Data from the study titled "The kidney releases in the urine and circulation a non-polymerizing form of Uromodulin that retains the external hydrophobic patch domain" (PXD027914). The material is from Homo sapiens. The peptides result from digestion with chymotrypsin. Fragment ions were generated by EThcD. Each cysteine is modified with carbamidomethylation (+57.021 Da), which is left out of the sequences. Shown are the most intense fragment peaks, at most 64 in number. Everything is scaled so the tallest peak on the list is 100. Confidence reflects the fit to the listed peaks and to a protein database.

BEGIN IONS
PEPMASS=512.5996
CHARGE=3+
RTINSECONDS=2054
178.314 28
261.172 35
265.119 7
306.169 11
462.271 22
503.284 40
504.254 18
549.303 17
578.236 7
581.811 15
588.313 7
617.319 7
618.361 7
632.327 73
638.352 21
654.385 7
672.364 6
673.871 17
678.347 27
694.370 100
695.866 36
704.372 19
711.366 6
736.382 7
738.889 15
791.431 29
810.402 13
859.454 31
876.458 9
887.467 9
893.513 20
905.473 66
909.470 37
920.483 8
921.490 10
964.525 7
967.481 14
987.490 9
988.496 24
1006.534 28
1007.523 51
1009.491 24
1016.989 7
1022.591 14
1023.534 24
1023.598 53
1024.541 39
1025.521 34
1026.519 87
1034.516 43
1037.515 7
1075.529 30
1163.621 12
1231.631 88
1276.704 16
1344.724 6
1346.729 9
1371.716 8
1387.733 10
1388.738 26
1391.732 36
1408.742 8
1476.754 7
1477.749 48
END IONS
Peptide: EDIKENLESRRF
Posterior probability: 0.99
PTMs: none | Theoretical neutral mass: 1534.7740 Da | Backbone bonds with an ion: 11 of 11 | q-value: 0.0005 | Source protein: 3-mercaptopyruvate sulfurtransferase (MPST, P25325) | Protein positions: 167-178 | Taxon: Homo sapiens | Neutral mass: 1534.777 Da | Stretches of unproven order: none
Peak labels: z2 (306.169); z3 (462.271); c4 (503.284); z4 (549.303); z9^2+ (581.811); c5 (632.327); z10^2+ (638.352); z5 (678.347); y5 (694.370); z11^2+ (695.866); z6 (791.431); c7 (859.454); z7 (905.473); y7 (921.490); c8-H (987.490); c8 (988.496); z8 (1034.516); c9 (1075.529); z9+H (1163.621); c10 (1231.631); z10+H (1276.704); c11 (1387.733); y11-H2O (1388.738); z11+H (1391.732)